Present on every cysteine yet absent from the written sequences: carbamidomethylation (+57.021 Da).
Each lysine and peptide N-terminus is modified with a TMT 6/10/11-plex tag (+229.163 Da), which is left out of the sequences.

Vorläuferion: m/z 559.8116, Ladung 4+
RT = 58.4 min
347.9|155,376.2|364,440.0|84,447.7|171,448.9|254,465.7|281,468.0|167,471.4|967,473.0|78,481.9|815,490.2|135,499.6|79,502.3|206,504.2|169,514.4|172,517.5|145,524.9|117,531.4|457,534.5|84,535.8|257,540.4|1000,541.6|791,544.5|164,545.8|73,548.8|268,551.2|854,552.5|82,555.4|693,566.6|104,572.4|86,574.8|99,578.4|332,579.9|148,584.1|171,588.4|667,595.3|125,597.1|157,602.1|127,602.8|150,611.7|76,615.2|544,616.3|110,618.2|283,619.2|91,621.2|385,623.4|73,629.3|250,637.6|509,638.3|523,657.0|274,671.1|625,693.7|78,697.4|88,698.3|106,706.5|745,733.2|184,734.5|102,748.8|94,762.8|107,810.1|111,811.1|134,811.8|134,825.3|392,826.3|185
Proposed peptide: NGLTPLHVAAHYDNQK (confidence 99%)
Modifications: only the fixed ones
Elemental formula: C94[13C]8H160N26[15N]2O28
Theoretical neutral mass: 2235.2166 Da
Backbone bonds with an ion: 11 of 15
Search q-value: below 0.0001
Observed mass: 2235.217 Da
Ion assignments:
376.2  y1+
471.4  y10+++
481.9  b7++
504.2  y2+
531.4  b8++
540.4  b13+++
555.4  p-H2O++++
566.6  b9++
578.4  b14+++
588.4  y8++
615.2  b4+
616.3  b4+ 13C
618.2  y3+
619.2  y3+ 13C
621.2  b15+++
638.3  y9++
671.1  b11++
706.5  y10++
733.2  y4+
762.8  y11++
810.1  b13++
825.3  b6+
826.3  b6+ 13C

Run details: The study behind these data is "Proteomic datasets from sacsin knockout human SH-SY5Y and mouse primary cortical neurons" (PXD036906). Biological source: Mus musculus. The study asks how loss of sacsin, the protein mutated in the inherited cerebellar ataxia ARSACS, causes cellular deficits. Sacsin knockout and wild type human SH-SY5Y cells and mouse primary cortical neurons were profiled by proteome, phosphoproteome, kinome and surfaceome analyses. The single run here is a TMT-multiplexed primary neuron proteome search result that combines both genotypes. The digesting enzyme was trypsin. Fragmentation used: CID. Fragment masses are of low resolution, good to about 0.5 m/z.